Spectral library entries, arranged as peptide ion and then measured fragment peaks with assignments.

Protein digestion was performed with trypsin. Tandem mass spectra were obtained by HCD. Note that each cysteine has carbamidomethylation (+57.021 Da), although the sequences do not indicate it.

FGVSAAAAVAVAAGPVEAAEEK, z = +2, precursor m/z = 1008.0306
#1 201.123=18 [int. VE-CO]
#2 229.118=13 [int. VE]
#3 230.113=11 [int. SAA]
#4 326.170=11 [int. PVE]
#5 372.186=10
#6 476.235=17 [y_4]
#7 486.218=19
#8 490.260=13
#9 533.270=14 [b_6]
#10 547.271=20 [y_5]
#11 559.280=10
#12 585.287=11
#13 586.296=12 [b_7-H2O]
#14 604.305=14 [b_7]
#15 657.336=14 [b_8-H2O]
#16 675.344=33 [b_8]
#17 676.321=19
#18 746.385=12
#19 774.413=32 [b_9]
#20 802.384=12
#21 828.416=12
#22 845.449=33 [b_10]
#23 872.435=38 [y_8]
#24 929.456=100 [y_9]
#25 944.520=20 [b_11]
#26 1000.493=72 [y_10]
#27 1015.558=15 [b_12]
#28 1030.498=21
#29 1071.530=84 [y_11]
#30 1086.596=17 [b_13]
#31 1170.598=52 [y_12]
#32 1186.589=52
#33 1241.637=85 [y_13]
#34 1257.625=34
#35 1328.654=21
#36 1340.705=38 [y_14]
#37 1411.739=27 [y_15]
#38 1429.712=40
#39 1482.781=21 [y_16]
#40 1553.816=13 [y_17]
Estimated probability: 0.99